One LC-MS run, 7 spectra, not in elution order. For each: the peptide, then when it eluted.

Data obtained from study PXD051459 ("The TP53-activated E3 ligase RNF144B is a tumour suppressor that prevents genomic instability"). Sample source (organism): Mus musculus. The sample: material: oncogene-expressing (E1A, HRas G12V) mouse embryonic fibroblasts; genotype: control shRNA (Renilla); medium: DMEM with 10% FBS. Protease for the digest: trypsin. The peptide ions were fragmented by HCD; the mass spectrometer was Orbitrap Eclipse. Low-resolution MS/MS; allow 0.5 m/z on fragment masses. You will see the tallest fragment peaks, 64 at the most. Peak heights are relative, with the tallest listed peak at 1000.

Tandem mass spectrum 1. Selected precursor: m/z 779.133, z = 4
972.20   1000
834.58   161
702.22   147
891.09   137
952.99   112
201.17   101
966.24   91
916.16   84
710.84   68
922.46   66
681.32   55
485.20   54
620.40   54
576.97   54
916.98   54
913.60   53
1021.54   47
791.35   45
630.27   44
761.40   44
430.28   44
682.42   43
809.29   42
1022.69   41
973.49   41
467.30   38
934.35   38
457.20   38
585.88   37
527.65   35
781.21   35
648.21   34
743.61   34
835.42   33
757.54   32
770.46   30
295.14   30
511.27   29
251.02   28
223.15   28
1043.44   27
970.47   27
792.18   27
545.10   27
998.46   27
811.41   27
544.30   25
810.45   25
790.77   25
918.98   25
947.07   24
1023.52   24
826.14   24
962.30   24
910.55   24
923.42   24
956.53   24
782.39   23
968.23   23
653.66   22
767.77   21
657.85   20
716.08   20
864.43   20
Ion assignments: 430.28 = y3 +PWK | 544.30 = y4 +N | 681.32 = y5 +H | 809.29 = y6 +Q | 922.46 = y7 +L | 1021.54 = y8 +V | 834.58 = y15^2+ | 916.16 = y16^2+ +Y | 891.09 = y24^3+ | 952.99 = y26^3+ +GE | 201.17 = b2 +SL | 956.53 = b10 | 966.24 = y27-17^3+ or y27-18^3+ | 972.20 = y17^2+ or y27^3+ | 810.45 = y6 M+1 | 923.42 = y7 M+1
Peptide matches: {"SLGGEGDRPSLTLYSC(cam)GGEGVVLQHNPWK": "99%"}
Eluted at 71.5 min

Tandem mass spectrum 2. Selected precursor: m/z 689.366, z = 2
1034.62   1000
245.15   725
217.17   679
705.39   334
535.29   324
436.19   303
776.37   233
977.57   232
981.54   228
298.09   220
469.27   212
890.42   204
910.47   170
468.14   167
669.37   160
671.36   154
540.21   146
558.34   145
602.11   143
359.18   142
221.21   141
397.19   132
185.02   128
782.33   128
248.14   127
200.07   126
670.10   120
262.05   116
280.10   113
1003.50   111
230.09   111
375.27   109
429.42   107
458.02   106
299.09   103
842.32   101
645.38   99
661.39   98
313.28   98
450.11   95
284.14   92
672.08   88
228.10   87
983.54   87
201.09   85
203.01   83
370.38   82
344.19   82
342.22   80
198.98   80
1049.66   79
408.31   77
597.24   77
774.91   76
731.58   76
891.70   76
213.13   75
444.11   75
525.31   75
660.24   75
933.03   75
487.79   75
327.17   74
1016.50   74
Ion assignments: 248.14 = y2 +TK | 436.19 = y4 +GM | 535.29 = y5 +V | 705.39 = y7 +GI | 776.37 = y8 +A | 890.42 = y9 +N | 977.57 = y10 +S | 1034.62 = y11 +G | 245.15 = b2 +LM | 344.19 = b3 +V | 1016.50 = y11-18 | 327.17 = b3-17 | 981.54 = b11-18 | 217.17 = a2
Peptide matches: {"LMVGSNAGIVGMTK": "99%"}
Eluted at 58.2 min

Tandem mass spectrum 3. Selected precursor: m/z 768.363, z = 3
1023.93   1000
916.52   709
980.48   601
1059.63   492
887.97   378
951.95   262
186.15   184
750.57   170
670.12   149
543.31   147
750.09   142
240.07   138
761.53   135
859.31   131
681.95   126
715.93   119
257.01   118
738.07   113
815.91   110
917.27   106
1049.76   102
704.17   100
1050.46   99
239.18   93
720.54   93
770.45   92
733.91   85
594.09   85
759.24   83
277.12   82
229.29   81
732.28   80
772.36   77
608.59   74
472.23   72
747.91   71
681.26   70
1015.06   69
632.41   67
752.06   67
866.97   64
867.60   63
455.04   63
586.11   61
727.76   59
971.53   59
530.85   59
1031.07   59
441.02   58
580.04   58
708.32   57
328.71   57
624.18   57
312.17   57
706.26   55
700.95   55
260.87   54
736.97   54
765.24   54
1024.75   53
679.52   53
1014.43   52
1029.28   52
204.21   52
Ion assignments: 704.17 = y8 | 761.53 = y9 +G | 594.09 = y13^2+ | 736.97 = y17^2+ | 815.91 = y19^2+ +SA | 887.97 = y21^2+ +GS | 916.52 = y22^2+ +G | 951.95 = y23^2+ +A | 980.48 = y24^2+ +G | 1023.93 = y25^2+ +S | 1059.63 = y26^2+ +A | 186.15 = b2 +NA | 257.01 = b3 +A | 472.23 = b6 +SGA | 586.11 = b8 +GG | 543.31 = y6-17 | 1050.46 = y26-18^2+ | 239.18 = b3-18 | 240.07 = b3-17 | 732.28 = a10 | 859.31 = y20^2+ or y10-17
Peptide matches: {"NAASGAGGSSAAAGSRPGDGGSLGSGAR": "99%"}
Eluted at 18.7 min

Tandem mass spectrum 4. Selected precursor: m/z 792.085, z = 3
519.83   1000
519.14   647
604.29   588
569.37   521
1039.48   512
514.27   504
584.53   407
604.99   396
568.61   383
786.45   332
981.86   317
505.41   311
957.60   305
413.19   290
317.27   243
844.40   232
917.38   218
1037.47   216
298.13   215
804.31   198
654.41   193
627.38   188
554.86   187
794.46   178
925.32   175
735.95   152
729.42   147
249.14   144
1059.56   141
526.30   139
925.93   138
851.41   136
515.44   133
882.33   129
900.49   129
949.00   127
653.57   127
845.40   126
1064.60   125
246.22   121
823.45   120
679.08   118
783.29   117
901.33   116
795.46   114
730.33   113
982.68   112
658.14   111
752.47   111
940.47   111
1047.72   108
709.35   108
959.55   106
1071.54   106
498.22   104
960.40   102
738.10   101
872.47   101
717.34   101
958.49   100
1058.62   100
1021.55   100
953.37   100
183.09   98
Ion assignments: 246.22 = y2 +VK | 317.27 = y3 +A | 729.42 = y7 | 844.40 = y8 +D | 957.60 = y9 +L | 584.53 = y11^2+ +PI | 738.10 = y14^2+ +HVA | 794.46 = y15^2+ +L | 925.32 = y17^2+ +C(cam)T | 981.86 = y18^2+ +L | 1039.48 = y19^2+ +D | 298.13 = b3 +PAE | 413.19 = b4 +D | 526.30 = b5 +L | 900.49 = b8 +C(cam)TL | 1037.47 = b9 +H | 519.14 = b9^2+ | 604.29 = b11^2+ +VA | 709.35 = b13^2+ +PI | 823.45 = b15^2+ +LD | 940.47 = y9-17 | 498.22 = a5 | 786.45 = precursor-18^3+ | 845.40 = y8 M+1 | 958.49 = y9 M+1
Peptide matches: {"PAEDLC(cam)TLHVAPILDNQAVAVK": "99%"}
Eluted at 75.8 min

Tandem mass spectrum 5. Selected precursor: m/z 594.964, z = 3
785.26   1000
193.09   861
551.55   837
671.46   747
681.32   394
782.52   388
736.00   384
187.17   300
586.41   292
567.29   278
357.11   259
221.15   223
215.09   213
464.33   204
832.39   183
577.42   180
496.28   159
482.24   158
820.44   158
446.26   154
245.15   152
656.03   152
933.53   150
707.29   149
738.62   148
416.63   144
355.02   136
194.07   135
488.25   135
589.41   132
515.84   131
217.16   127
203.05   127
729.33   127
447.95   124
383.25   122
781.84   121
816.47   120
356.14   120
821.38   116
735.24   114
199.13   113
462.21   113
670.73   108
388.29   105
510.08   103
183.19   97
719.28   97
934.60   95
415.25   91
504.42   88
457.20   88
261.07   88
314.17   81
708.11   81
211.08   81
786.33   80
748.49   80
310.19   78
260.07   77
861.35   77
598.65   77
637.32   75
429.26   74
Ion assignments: 310.19 = y2 +YK | 457.20 = y3 +F | 707.29 = y5 +HL | 820.44 = y6 +L | 933.53 = y7 +L | 551.55 = y9^2+ +PA | 637.32 = y11^2+ +GD | 681.32 = y12^2+ +S | 738.62 = y13^2+ +D | 781.84 = y14^2+ +S | 221.15 = b2 +GY | 510.08 = b5 +SDS | 567.29 = b6 +G | 203.05 = b2-18 | 193.09 = a2 | 482.24 = b10^2+ or a5 | 708.11 = y5 M+1 | 934.60 = y7 M+1
Peptide matches: {"GYSDSGDPALLHLFYK": "99%"}
Eluted at 81.4 min

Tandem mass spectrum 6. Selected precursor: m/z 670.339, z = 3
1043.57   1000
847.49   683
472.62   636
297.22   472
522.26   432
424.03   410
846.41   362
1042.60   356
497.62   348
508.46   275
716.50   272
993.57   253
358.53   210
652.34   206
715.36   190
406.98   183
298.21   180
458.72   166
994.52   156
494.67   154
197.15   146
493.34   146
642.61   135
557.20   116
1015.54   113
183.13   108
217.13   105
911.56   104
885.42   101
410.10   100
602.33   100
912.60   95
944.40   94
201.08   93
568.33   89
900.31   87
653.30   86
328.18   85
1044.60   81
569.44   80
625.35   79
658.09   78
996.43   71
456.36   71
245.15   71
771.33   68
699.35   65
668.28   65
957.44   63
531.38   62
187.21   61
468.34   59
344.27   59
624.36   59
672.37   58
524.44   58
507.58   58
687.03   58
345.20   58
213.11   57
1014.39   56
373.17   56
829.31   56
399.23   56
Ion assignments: 245.15 = y2 +EP | 373.17 = y4 +GA | 472.62 = y5 +V | 716.50 = y7 +ED | 847.49 = y8 +M | 625.35 = y11^2+ +RVF | 201.08 = b2 +LS | 1015.54 = b9 | 508.46 = b9^2+ | 183.13 = b2-18
Peptide matches: {"LSLELFGRVFMEDVGAEP": "99%"}
Eluted at 91.8 min

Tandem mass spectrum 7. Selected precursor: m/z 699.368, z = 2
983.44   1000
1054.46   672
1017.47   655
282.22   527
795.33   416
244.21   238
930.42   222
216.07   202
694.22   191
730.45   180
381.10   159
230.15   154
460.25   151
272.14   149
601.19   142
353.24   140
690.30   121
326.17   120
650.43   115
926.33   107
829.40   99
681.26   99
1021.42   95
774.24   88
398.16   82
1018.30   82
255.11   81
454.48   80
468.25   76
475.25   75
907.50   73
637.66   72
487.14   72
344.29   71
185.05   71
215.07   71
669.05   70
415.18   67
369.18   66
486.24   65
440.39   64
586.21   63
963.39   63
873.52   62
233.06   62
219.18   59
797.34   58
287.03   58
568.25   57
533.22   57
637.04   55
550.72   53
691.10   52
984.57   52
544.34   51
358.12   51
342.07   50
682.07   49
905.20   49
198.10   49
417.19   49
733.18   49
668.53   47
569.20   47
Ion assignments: 244.21 = y2 +PK | 487.14 = y4 +QD | 544.34 = y5 +G | 601.19 = y6 +G | 730.45 = y7 +E | 829.40 = y8 +V | 415.18 = y8^2+ | 930.42 = y9 +T | 1017.47 = y10 +S | 282.22 = b3 +PAL | 381.10 = b4 +V | 468.25 = b5 +S | 668.53 = b7 +TV | 797.34 = b8 +E | 342.07 = y3-17 | 650.43 = b7-18 | 1021.42 = b11-18 | 353.24 = a4 | 440.39 = a5 | 690.30 = precursor-18^2+ | 1018.30 = y10 M+1
Peptide matches: {"PALVSTVEGGQDPK": "99%"}
Eluted at 38.2 min